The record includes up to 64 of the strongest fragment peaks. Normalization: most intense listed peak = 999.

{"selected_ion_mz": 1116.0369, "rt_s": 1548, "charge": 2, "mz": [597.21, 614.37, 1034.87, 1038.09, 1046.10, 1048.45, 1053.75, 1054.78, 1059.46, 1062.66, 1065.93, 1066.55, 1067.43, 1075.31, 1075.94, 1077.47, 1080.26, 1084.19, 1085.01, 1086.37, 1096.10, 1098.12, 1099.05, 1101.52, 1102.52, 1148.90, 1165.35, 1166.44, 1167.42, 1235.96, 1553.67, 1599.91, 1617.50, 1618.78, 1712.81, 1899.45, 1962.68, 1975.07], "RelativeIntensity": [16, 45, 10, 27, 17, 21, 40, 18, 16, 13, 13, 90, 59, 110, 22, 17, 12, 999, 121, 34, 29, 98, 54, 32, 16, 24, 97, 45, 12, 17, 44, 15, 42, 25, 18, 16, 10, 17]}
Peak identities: 1165.35 is y9 | 1617.50 is y13 | 614.37 is b6 | 1066.55 is b10 | 597.21 is b6-NH3 | 1048.45 is b10-H2O | 1067.43 is b10 M+1 | 1166.44 is y9 M+1
Assignment: LRGTADVTHDLQEM(ox)KEESR
Match confidence: 0.60
Other possibilities: none in contention
Precursor neutral mass: 2230.059 Da

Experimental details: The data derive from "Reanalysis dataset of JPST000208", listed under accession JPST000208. organism=Homo sapiens. The sample: material: cultured cells; health: colorectal cancer; mixed cell lines: SW480 (non-metastatic) and SW620 (metastatic). Proteolytic enzyme: trypsin. Acquired on LTQ Orbitrap Velos. Expect fragment mass errors of up to 0.5 m/z.